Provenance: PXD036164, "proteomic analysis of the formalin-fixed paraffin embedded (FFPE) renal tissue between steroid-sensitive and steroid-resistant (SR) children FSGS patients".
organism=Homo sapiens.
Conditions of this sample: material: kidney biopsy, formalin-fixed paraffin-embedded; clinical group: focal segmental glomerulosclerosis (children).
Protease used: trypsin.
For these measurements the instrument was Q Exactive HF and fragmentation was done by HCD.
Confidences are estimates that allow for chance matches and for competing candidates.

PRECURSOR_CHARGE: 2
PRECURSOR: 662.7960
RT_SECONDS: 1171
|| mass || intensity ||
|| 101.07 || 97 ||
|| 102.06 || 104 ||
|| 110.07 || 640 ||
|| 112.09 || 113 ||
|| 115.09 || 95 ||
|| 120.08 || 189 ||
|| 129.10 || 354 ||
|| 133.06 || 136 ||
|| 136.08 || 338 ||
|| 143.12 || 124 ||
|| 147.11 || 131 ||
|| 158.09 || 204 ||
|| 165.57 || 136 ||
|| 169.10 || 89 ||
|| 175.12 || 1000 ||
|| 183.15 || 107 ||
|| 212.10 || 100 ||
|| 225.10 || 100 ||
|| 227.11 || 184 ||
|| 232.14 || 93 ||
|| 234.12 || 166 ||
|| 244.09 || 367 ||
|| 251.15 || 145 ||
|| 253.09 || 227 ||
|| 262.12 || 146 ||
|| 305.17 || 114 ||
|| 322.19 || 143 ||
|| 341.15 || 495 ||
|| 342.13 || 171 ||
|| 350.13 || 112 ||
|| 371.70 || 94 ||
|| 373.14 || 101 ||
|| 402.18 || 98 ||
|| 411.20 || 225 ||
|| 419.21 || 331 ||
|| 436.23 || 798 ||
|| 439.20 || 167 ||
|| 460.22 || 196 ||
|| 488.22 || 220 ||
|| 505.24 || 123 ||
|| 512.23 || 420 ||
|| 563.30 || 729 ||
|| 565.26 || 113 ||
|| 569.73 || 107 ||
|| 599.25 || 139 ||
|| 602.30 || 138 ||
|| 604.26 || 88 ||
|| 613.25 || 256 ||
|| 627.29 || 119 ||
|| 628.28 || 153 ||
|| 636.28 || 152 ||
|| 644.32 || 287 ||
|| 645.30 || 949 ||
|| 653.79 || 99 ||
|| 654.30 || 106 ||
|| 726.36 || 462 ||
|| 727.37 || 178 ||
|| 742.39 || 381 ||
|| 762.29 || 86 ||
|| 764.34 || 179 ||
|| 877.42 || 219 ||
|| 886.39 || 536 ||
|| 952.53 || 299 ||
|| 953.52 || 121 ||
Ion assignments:
175.12 y1 +R
232.14 y2 +G
563.30 y5 +PFS
726.36 y6 +Y
886.39 y7 +C(+57.02)
512.23 y8++ +H
613.25 y10++ +SD
439.20 b4
762.29 b6 +C(+57.02)Y
158.09 y1-NH3
604.26 y10-H2O++
169.10 b2-H2O
411.20 a4
653.79 parent-H2O++
110.07 Imm-H
112.09 Imm-R-NH3
120.08 Imm-F
136.08 Imm-Y
Proposed peptide: VSDHC(+57.02)YPFSGR (0.99)
Modified residues: carbamidomethylation on C5; Formula: C57H81N17O18S; Calculated monoisotopic mass: 1323.5666 Da; Error: +8.2 ppm; Explained intensity: 38%; Protein: Tubulointerstitial nephritis antigen-like (TINAGL1, Q9GZM7); Measured neutral mass: 1323.577 Da; Order taken from the database: S2-D3, P7-S9